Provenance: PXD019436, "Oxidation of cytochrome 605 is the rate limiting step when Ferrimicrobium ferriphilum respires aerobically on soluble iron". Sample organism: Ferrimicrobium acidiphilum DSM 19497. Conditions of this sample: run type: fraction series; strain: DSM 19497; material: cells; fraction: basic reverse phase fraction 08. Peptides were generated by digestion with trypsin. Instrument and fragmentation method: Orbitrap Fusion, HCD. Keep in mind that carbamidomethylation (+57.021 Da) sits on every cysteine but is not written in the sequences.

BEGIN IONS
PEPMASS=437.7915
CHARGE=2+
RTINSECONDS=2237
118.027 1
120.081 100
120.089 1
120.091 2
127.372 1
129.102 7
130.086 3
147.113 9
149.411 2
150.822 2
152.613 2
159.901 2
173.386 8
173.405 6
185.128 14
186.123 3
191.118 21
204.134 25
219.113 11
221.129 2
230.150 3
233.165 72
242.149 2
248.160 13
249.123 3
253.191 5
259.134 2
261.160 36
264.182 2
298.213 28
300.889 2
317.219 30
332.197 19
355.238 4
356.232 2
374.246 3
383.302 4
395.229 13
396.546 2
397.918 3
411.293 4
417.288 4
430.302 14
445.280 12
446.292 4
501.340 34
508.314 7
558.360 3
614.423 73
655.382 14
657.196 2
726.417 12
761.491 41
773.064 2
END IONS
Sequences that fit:
1) IFIALLGK, 99%
Calculated mass: 873.5688 Da
Bonds covered: 7 of 7
Protein: HhH-GPD superfamily base excision DNA repair protein (FEAC_01130, A0A0D8FY85)
Protein positions: 138-145
Taxon: Ferrimicrobium acidiphilum
Neutral mass: 873.568 Da
Matched peaks:
m/z 120.081: imm. F
m/z 614.423: y6
m/z 233.165: a2
m/z 761.491: y7
m/z 261.160: b2
m/z 501.340: y5
m/z 317.219: y3
m/z 298.213: int(IAL)
m/z 204.134: y2
m/z 332.197: int(FIA)
m/z 430.302: y4
m/z 185.128: int(IA)
m/z 445.280: b4
m/z 147.113: y1
m/z 129.102: y1-H2O
m/z 417.288: a4
m/z 186.123: y2-H2O
m/z 558.360: b5
m/z 374.246: b3
m/z 130.086: y1-NH3
m/z 356.232: b3-H2O